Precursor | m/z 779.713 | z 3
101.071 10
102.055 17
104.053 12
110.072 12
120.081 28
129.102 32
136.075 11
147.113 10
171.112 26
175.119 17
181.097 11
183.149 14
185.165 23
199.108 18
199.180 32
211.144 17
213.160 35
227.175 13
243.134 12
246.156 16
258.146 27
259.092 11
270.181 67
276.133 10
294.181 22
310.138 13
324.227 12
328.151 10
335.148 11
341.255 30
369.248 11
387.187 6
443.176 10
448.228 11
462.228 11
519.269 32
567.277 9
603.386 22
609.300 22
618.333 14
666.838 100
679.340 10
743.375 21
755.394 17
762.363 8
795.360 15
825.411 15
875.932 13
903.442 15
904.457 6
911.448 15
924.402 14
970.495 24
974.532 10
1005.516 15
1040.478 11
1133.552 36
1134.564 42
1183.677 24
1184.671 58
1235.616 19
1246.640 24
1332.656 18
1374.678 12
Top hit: SGLEEATFQQIYSQHVALC(cam)R [high]
Calculated monoisotopic mass: 2336.1219 Da
Bond coverage: 15 of 19
From protein: Origin recognition complex subunit 1 (Orc1, Q9Z1N2)
Protein positions: 767-786
Peak assignments:
101.071 Imm-Q
102.055 Imm-E
110.072 Imm-H
120.081 Imm-F
136.075 Imm-Y
175.119 y1
258.146 b3
335.148 y2
387.187 b4
448.228 y3
519.269 y4
567.277 y9++
618.333 y5
679.340 y11-NH3++
743.375 y12-NH3++
755.394 y6
825.411 y13++
875.932 y14++
911.448 y15++
970.495 y8
1133.552 y9
1246.640 y10
1374.678 y11
Probable co-eluting peptide: LLPTEDTGEPLVFK (2+, m/z 779.92): y1 147.113, b2 227.175, y2 294.181, b3 324.227, y5 603.386, y9 1005.516, y10 1134.564, y11 1235.616, y12 1332.656

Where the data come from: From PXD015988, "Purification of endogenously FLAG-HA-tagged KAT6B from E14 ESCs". Species sampled: Mus musculus. The sample: strain: E14 embryonic stem cells; material: nuclear extract; genotype: endogenous N-terminal FLAG-HA-tagged Kat6b; treatment: FLAG affinity purification, bait KAT6B; extract: anti-FLAG pull-down eluate, in-gel trypsin digest. Cleavage enzyme: trypsin. Instrument: Orbitrap Fusion Lumos, HCD.